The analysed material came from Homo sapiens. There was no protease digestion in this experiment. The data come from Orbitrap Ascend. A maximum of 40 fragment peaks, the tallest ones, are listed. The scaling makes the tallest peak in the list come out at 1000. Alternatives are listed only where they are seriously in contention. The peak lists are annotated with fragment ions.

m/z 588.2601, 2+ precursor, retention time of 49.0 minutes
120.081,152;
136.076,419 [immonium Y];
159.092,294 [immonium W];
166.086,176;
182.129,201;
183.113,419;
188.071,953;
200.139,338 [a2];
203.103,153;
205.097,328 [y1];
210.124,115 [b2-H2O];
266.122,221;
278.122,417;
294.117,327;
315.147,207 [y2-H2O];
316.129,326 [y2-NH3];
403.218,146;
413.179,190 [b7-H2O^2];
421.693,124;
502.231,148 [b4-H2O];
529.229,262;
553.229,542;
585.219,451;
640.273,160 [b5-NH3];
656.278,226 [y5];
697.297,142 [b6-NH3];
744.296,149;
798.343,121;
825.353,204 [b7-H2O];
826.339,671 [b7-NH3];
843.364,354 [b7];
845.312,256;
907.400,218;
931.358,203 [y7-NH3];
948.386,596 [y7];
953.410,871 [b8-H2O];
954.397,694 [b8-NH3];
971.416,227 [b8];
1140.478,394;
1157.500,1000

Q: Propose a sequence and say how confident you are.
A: QVYEHGEQW
How sure: confident
Close rivals: nothing close

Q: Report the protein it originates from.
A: Extracellular matrix organizing protein FRAS1 (FRAS1, Q86XX4), residues 226 to 234.

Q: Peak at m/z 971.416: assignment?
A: For m/z 971.416, the assignment is b8: the first 8 residues (QVYEHGEQ), charge 1+.

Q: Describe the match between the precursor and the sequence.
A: The m/z should be 588.2594 in theory, so the error is +1.1 ppm.

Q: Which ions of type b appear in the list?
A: b7 and b8.